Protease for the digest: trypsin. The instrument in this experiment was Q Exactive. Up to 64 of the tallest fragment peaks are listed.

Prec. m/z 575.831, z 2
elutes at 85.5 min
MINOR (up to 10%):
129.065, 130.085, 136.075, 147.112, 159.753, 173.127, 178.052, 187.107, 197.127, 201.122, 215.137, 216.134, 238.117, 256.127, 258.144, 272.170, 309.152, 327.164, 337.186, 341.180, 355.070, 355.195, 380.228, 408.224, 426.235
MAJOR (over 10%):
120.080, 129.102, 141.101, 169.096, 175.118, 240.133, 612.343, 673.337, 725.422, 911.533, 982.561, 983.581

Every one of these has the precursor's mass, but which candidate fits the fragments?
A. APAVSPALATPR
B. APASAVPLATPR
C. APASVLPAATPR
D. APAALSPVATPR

Candidate C, APASVLPAATPR. Number of matched b and y ions: 8 for A, 7 for B, 10 for C and 6 for D.

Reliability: 0.99
Marked peaks:
141.10	a2
169.10	b2
175.12	y1
187.11	int SV
238.12	int PAS-H2O
240.13	b3
256.13	int PAS
258.14	int ASV
272.17	y2
309.15	b4-H2O
327.16	b4
341.18	int PAAT
355.20	int PASV
408.22	b5-H2O
426.24	b5
612.34	y6
725.42	y7
911.53	y9
982.56	y10